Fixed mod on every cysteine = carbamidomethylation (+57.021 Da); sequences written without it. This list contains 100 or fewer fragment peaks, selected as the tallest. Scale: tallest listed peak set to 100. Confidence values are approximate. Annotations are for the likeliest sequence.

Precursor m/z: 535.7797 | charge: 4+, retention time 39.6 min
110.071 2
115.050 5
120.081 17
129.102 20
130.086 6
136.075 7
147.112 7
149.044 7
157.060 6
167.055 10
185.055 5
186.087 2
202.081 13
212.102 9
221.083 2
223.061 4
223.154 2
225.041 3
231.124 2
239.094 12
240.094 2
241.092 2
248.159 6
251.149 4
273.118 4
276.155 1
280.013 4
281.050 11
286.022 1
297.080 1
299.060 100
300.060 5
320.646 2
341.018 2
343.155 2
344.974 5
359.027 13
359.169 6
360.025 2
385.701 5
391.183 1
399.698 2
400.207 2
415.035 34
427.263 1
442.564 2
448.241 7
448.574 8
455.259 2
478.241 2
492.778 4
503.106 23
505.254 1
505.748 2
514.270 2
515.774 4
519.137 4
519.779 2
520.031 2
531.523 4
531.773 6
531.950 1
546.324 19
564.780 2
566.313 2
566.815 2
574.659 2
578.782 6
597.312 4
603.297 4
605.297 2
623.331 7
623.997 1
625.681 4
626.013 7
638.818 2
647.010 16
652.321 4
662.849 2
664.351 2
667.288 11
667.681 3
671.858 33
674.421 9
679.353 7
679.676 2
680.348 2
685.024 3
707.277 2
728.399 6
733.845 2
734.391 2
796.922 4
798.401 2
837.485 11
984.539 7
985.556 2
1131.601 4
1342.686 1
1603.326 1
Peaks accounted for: 671.858 y(11)^2+ | 129.102 y(1)-H2O | 546.324 y(5) | 120.081 imm. F | 647.010 y(16)^3+ | 202.081 b(2) | 837.485 y(7) | 667.288 b(6)-H2O | 674.421 y(6) | 448.574 y(11)^3+ 13C | 448.241 y(11)^3+ | 623.331 y(10)^2+ | 147.112 y(1) | 136.075 imm. Y | 984.539 y(8) | 578.782 b(10)^2+ | 728.399 y(12)^2+ | 359.169 internal-PNF | 248.159 y(2) | 531.773 precursor-NH3^4+ 13C | 130.086 y(1)-NH3 | 185.055 b(2)-NH3 | 531.523 precursor-NH3^4+ | 492.778 y(8)^2+ | 1131.601 y(9) | 796.922 y(13)^2+ | 652.321 b(11)^2+ | 273.118 b(3) | 685.024 y(17)^3+ | 110.071 imm. H | 343.155 b(6)^2+ | 566.815 y(9)^2+ 13C | 798.401 b(7) | 519.779 precursor-CH4SO^4+ | 662.849 y(11)-H2O^2+ | 399.698 b(7)^2+ | 733.845 b(12)^2+ | 734.391 b(7)-CH4SO | 520.031 precursor-CH4SO^4+ 13C | 566.313 y(9)^2+ | 427.263 internal-KGQL | 505.254 b(9)^2+ | 391.183 b(7)-NH3^2+
Interpretation: SNAM[Oxidation]KHLPNFFYKGQLTK - firm, 99%
PTMs: oxidation on M4
Molecular formula: C98H150N26O26S
Protein match: tRNA (guanine-N(7)-)-methyltransferase (METTL1, Q9UBP6)
Location: 139-156
Neutral mass: 2139.090 Da

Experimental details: The sample was sourced from Homo sapiens. The protease used was trypsin. Note that fragmentation was by HCD.